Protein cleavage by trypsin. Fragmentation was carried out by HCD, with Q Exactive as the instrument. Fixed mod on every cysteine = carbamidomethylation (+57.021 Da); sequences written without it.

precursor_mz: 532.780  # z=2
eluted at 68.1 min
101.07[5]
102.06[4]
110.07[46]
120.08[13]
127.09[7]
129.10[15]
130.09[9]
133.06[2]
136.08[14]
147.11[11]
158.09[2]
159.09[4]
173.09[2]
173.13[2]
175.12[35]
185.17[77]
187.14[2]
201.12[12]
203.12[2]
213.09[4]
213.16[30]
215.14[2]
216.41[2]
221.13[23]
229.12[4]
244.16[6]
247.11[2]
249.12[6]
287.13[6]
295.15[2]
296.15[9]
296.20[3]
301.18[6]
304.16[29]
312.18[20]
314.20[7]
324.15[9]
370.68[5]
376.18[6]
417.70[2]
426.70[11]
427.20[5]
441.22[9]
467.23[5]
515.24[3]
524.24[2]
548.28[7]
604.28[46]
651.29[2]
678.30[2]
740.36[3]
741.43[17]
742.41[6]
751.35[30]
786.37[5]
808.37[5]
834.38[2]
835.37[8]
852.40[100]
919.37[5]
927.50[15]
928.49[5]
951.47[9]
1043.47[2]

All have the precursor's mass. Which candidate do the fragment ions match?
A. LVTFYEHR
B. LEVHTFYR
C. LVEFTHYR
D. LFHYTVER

A, namely LVTFYEHR. Match counts for b and y ions: 11 for A, 2 for B, 5 for C and 3 for D.

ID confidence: 99%
Peak identities:
ion	m/z
y6	852.40
a2	185.17
y4	604.28
immonium H	110.07
y1	175.12
y5	751.35
b2	213.16
int(TF-CO)	221.13
y2	312.18
immonium Y	136.08
immonium F	120.08
int(VT)	201.12
y6++	426.70
y7	951.47
y3	441.22
y6-NH3	835.37
b3	314.20
y5++	376.18
int(TF)	249.12
immonium E	102.06
b3-H2O	296.20
y6-H2O++	417.70
y1-NH3	158.09
int(VT-CO)	173.13